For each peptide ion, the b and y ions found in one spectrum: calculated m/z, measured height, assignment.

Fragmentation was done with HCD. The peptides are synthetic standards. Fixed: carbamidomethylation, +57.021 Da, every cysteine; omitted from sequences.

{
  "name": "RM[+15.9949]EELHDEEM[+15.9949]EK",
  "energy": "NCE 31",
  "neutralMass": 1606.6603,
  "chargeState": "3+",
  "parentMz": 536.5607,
  "peaks": [[147.113,30,"y1"],[276.155,8,"y2"],[281.618,2,"b4^2"],[304.144,2,"b2"],[406.690,37,"b6^2"],[423.191,11,"y3"],[433.186,9,"b3"],[464.203,44,"b7^2"],[467.185,76,"y7^2"],[523.727,52,"y8^2"],[528.724,28,"b8^2"],[552.233,13,"y4"],[562.229,78,"b4"],[588.248,2,"y9^2"],[593.246,46,"b9^2"],[652.769,2,"y10^2"],[666.763,27,"b10^2"],[675.313,100,"b5"],[681.276,27,"y5"],[731.285,18,"b11^2"],[796.303,88,"y6"],[812.372,6,"b6"],[927.399,3,"b7"],[933.362,13,"y7"]]
}

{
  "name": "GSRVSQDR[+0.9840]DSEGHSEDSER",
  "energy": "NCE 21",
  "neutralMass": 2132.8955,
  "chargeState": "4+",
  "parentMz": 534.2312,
  "peaks": [[244.135,1,"b5^2"],[301.162,2,"b3"],[308.164,8,"b6^2"],[365.678,13,"b7^2"],[378.155,2,"y10^3"],[391.194,1,"y3"],[400.230,4,"b4"],[416.497,3,"y11^3"],[444.220,14,"b8^2"],[458.691,8,"y8^2"],[468.859,6,"y12^3"],[487.262,5,"b5"],[501.734,5,"b9^2"],[506.221,1,"y4"],[507.201,6,"y13^3"],[523.213,9,"y9^2"],[545.250,1,"b10^2"],[549.887,2,"y14^3"],[566.729,37,"y10^2"],[578.898,2,"y15^3"],[615.321,9,"b6"],[624.242,100,"y11^2"],[663.955,1,"y17^3"],[702.785,5,"y12^2"],[722.295,2,"y6"],[730.348,8,"b7"],[760.298,7,"y13^2"]]
}

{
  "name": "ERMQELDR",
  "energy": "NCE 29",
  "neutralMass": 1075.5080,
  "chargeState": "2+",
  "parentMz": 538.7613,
  "peaks": [[175.119,86,"y1"],[286.151,9,"b2"],[290.146,7,"y2"],[396.189,3,"y6^2"],[403.230,23,"y3"],[417.191,2,"b3"],[474.240,100,"y7^2"],[532.273,13,"y4"],[545.250,6,"b4"],[660.331,11,"y5"],[674.293,23,"b5"],[787.377,11,"b6"],[791.372,27,"y6"],[902.404,72,"b7"]]
}

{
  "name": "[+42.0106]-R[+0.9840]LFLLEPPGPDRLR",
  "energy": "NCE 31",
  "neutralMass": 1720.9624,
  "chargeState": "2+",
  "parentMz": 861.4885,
  "peaks": [[175.119,5,"y1"],[200.103,6,"b1"],[313.187,20,"b2"],[444.304,23,"y3"],[454.259,100,"y8^2"],[460.255,27,"b3"],[573.340,26,"b4"],[631.864,10,"y11^2"],[686.424,7,"b5"],[705.399,8,"y12^2"],[761.941,9,"y13^2"],[907.511,58,"y8"],[1149.637,6,"y10"]]
}

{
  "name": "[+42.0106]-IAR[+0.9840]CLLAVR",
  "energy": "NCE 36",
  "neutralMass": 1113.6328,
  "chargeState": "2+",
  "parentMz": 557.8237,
  "peaks": [[175.119,26,"y1"],[227.139,10,"b2"],[274.187,11,"y2"],[345.224,37,"y3"],[366.215,11,"y6^2"],[384.224,4,"b3"],[458.309,47,"y4"],[544.255,1,"b4"],[571.393,41,"y5"],[731.423,100,"y6"],[888.508,9,"y7"],[959.545,11,"y8"]]
}

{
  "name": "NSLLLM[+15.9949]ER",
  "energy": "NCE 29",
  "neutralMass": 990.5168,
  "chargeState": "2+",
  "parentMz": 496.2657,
  "peaks": [[175.119,6,"y1"],[202.082,30,"b2"],[282.644,1,"y4^2"],[304.162,8,"y2"],[315.166,39,"b3"],[339.186,7,"y5^2"],[395.728,10,"y6^2"],[428.250,5,"b4"],[451.197,21,"y3"],[564.281,78,"y4"],[677.365,100,"y5"],[790.449,56,"y6"],[877.481,5,"y7"]]
}

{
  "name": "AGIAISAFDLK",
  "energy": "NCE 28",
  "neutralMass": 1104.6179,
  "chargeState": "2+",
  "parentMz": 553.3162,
  "peaks": [[129.066,1,"b2"],[147.113,4,"y1"],[242.150,50,"b3"],[260.197,13,"y2"],[313.187,47,"b4"],[375.224,6,"y3"],[426.271,4,"b5"],[489.287,2,"y9^2"],[513.303,1,"b6"],[522.292,9,"y4"],[593.329,17,"y5"],[680.361,92,"y6"],[793.445,77,"y7"],[864.483,100,"y8"],[977.567,5,"y9"],[1034.588,4,"y10"]]
}

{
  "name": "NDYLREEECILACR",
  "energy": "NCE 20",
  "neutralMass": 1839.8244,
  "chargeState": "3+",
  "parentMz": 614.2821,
  "peaks": [[175.119,2,"y1"],[230.077,28,"b2"],[260.139,10,"y4^2"],[316.681,9,"y5^2"],[335.150,10,"y2"],[393.140,17,"b3"],[396.696,16,"y6^2"],[406.187,65,"y3"],[460.709,3,"b7^2"],[461.218,3,"y7^2"],[506.225,2,"b4"],[519.271,100,"y4"],[525.230,12,"b8^2"],[525.739,8,"y8^2"],[605.246,39,"b9^2"],[632.355,28,"y5"],[661.788,33,"b10^2"],[668.311,25,"y10^2"],[718.330,14,"b11^2"],[724.853,51,"y11^2"],[792.385,14,"y6"],[806.385,75,"y12^2"],[863.898,15,"y13^2"],[920.411,3,"b7"],[921.428,6,"y7"],[1049.453,11,"b8"],[1050.471,5,"y8"],[1209.484,13,"b9"],[1322.568,6,"b10"]]
}

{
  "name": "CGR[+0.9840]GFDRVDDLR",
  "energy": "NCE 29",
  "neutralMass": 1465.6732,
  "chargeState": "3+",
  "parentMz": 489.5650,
  "peaks": [[175.119,5,"y1"],[218.059,13,"b2"],[288.203,98,"y2"],[375.145,5,"b3"],[387.217,9,"y6^2"],[403.230,6,"y3"],[444.730,13,"y7^2"],[518.257,17,"y4"],[546.775,100,"y9^2"],[590.246,3,"b10^2"],[625.318,10,"y10^2"],[653.829,15,"y11^2"]]
}

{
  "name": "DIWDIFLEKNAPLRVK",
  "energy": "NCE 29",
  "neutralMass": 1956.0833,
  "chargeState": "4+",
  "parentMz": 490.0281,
  "peaks": [[229.118,43,"b2"],[306.713,27,"y5^2"],[415.198,7,"b3"],[463.301,8,"y8^2"],[514.972,21,"y13^3"],[527.822,15,"y9^2"],[576.998,86,"y14^3"],[584.364,26,"y10^2"],[612.419,67,"y5"],[657.898,100,"y11^2"],[683.456,17,"y6"],[714.440,80,"y12^2"],[771.954,91,"y13^2"],[797.499,22,"y7"]]
}

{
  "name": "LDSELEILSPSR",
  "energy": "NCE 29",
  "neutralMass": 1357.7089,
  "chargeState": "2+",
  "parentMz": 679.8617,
  "peaks": [[175.119,5,"y1"],[229.118,29,"b2"],[316.150,10,"b3"],[359.204,36,"y3"],[445.193,25,"b4"],[446.236,94,"y4"],[558.277,11,"b5"],[559.320,87,"y5"],[672.404,66,"y6"],[687.320,30,"b6"],[800.404,19,"b7"],[801.446,100,"y7"],[914.531,50,"y8"],[1043.573,14,"y9"],[1130.605,42,"y10"],[1245.632,18,"y11"]]
}

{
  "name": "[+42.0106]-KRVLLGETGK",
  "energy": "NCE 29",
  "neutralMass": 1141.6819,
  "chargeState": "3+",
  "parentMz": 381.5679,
  "peaks": [[147.113,41,"y1"],[204.134,32,"y2"],[270.187,15,"b4^2"],[305.182,54,"y3"],[327.214,12,"b2"],[426.282,19,"b3"],[434.225,10,"y4"],[486.795,15,"y9^2"],[491.246,100,"y5"],[539.366,46,"b4"],[604.330,36,"y6"],[652.450,12,"b5"],[709.472,3,"b6"],[838.515,3,"b7"]]
}

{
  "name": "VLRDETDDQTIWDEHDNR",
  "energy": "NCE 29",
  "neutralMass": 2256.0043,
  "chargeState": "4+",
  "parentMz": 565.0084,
  "peaks": [[213.160,12,"b2"],[289.162,44,"y2"],[335.649,23,"y5^2"],[362.165,7,"y8^3"],[393.162,7,"y6^2"],[404.189,10,"y3"],[415.206,21,"b7^2"],[472.720,26,"b8^2"],[486.202,100,"y7^2"],[541.248,23,"y4"],[542.744,60,"y8^2"],[593.268,74,"y9^2"],[613.330,36,"b5"],[657.297,10,"y10^2"],[670.290,12,"y5"],[682.291,7,"y16^3"],[714.811,11,"y11^2"],[785.317,43,"y6"],[829.405,40,"b7"],[944.432,41,"b8"],[971.397,53,"y7"],[1072.491,13,"b9"]]
}